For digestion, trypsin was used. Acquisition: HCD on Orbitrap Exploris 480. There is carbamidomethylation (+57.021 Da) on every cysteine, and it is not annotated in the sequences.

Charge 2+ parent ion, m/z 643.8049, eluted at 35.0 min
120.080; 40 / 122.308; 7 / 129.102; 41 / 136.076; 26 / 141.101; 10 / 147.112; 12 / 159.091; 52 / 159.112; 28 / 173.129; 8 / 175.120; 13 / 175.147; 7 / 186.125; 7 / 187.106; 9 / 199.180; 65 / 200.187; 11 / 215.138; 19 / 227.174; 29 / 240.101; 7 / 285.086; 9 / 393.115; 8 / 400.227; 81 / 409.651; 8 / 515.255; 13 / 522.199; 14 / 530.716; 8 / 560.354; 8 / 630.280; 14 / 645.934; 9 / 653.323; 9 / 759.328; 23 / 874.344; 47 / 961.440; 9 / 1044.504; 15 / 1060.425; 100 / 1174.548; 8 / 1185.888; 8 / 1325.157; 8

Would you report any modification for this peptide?
No, nothing to report.

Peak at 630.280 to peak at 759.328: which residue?
They sit 129.048 apart, and that matches glutamate (E) (residue mass 129.043).

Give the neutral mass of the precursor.
Applying (m/z − 1.00728) × 2 yields 1285.595 Da.

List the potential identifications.
ILWDEDDPQR, 99%

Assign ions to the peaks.
175.120 = y1, 400.227 = y3, 515.255 = y4, 630.280 = y5, 759.328 = y6, 874.344 = y7, 1060.425 = y8, 530.716 = y8++, 227.174 = b2, 522.199 = y8-NH3++, 199.180 = a2, 159.091 = imm. W

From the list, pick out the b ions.
b2.

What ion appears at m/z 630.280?
The ion at m/z 630.280 is y5, corresponding to the last 5 residues (DDPQR), charge 1+.

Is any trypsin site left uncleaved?
None were missed.